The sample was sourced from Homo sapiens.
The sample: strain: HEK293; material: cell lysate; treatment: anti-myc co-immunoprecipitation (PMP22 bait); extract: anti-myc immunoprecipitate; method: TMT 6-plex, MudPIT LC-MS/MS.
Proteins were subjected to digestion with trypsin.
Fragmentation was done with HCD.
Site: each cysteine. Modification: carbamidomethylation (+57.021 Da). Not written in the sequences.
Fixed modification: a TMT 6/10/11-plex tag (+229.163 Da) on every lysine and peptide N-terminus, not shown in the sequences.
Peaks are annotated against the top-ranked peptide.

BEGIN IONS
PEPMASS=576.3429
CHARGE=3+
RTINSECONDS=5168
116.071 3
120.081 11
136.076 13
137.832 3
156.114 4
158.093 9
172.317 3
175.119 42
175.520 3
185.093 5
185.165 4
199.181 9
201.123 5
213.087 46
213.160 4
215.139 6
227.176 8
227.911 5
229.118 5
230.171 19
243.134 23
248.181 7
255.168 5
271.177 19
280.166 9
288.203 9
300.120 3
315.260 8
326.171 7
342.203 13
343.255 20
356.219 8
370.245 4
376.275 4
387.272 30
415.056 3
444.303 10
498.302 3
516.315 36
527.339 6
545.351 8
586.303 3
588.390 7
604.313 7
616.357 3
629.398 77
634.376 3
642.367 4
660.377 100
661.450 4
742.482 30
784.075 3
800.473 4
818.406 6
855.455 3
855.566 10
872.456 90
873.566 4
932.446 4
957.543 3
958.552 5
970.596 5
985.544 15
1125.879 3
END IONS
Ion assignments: y1 (175.119); y2 (288.203); y3 (387.272); y4 (516.315); y5 (629.398); y6 (742.482); y7 (855.566); y8 (970.596); y11(2+) (642.367); b1 (343.255); b2 (444.303); b3 (545.351); b4 (660.377); b6 (872.456); b7 (985.544); y1-NH3 (158.093); y2-NH3 (271.177); y3-NH3 (370.245); y4-H2O (498.302); b3-H2O (527.339); a1 (315.260); a7 (957.543); internal DP-CO (185.093); internal VL-CO (185.165); internal LI-CO (199.181); internal DL-CO (201.123); internal DP (213.087); internal VL (213.160); internal LE-CO (215.139); internal LI (227.176); internal DL (229.118); internal LE (243.134); internal PDL (326.171); internal DLI (342.203); internal ILE (356.219); intact tag (230.171)
Best candidate: LTTDPDLILEVLR (prob. 99%)
Chemical formula: C75[13C]4H136N17[15N]O24
Calculated monoisotopic mass: 1726.0079 Da
Precursor error: -0.6 ppm
Matched intensity: 84%
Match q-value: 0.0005
Protein: La-related protein 4 (LARP4, Q71RC2)
Protein positions: 166-178
Taxon: Homo sapiens
Neutral mass: 1726.007 Da